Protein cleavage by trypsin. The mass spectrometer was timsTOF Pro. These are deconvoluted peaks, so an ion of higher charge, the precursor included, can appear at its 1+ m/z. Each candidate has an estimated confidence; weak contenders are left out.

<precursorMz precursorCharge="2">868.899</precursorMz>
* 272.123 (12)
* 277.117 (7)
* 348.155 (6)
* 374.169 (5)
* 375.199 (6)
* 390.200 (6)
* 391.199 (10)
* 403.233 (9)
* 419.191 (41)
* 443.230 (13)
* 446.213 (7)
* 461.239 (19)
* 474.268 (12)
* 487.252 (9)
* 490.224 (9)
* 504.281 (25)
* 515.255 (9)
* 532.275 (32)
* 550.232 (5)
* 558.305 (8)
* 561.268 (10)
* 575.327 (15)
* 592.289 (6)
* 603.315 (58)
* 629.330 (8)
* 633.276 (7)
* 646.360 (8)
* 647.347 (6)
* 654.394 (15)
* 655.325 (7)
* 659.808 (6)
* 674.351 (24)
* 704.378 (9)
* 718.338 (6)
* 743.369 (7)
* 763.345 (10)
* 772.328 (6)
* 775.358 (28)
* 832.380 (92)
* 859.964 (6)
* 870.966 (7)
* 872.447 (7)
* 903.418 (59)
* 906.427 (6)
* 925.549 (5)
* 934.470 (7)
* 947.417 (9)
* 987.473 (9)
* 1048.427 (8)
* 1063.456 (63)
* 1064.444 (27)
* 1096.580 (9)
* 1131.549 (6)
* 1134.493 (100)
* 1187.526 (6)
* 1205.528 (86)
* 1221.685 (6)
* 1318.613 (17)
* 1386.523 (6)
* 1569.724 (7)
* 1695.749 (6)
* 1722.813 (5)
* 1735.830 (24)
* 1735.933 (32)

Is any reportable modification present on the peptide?
Yes. To be listed: carbamidomethylation on C8.

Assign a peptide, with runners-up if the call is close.
AAEFLAAC[+57.0215]AGGDLDEAR 99%

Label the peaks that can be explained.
{"272.123": "b3", "277.117": "internal-EF", "348.155": "internal-AEF", "375.199": "y3", "390.200": "internal-EFL", "391.199": "a4", "403.233": "internal-FLAA", "419.191": "b4", "461.239": "internal-AEFL", "490.224": "y4", "504.281": "a5", "532.275": "b5", "603.315": "b6", "646.360": "a7", "659.808": "y13++", "674.351": "b7", "718.338": "y6", "775.358": "y7", "832.380": "y8", "903.418": "y9", "1063.456": "y10", "1134.493": "b12", "1187.526": "y12-H2O", "1205.528": "y12", "1318.613": "y13"}